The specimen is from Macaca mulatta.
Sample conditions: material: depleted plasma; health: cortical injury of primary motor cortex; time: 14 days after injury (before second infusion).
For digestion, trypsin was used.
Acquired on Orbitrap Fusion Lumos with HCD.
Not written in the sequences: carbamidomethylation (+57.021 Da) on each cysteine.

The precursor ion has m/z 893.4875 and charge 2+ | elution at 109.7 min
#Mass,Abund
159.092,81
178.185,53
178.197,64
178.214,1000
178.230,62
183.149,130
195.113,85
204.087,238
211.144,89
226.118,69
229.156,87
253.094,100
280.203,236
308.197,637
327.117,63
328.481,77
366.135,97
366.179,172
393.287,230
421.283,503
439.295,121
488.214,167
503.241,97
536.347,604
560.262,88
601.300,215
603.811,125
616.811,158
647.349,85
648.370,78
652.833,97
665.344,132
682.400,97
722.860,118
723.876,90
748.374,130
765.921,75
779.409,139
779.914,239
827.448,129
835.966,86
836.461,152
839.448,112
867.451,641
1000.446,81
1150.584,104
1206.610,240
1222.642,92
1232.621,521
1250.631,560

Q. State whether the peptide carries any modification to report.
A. No, nothing to report.

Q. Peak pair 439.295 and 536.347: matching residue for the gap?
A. Between the peaks lies a gap of 97.052, matching proline (P), for which the residue mass is 97.053.

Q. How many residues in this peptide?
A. 17 residues in total.

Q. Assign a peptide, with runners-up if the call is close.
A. DHLHGPPLPQGTPPLLP
How sure: very high
Alternatives: none close

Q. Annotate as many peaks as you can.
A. 211.144 y2-H2O, 229.156 y2, 253.094 b2, 308.197 int. PPL, 366.179 b3, 421.283 y4-H2O, 439.295 y4, 503.241 b4, 536.347 y5, 560.262 b5, 616.811 b12-H2O++, 665.344 b13-H2O++, 722.860 b14++, 779.409 b15++, 779.914 b15++ 13C, 827.448 b16-NH3++, 835.966 b16++, 836.461 b16++ 13C, 867.451 b8, 1222.642 a12, 1232.621 b12-H2O, 1250.631 b12

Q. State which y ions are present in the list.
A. y2, y4 and y5.

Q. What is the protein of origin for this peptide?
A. Histidine-rich glycoprotein (HRG, F6ZZL9), residues 306 to 322; the same sequence is also encoded elsewhere (other genes: 1).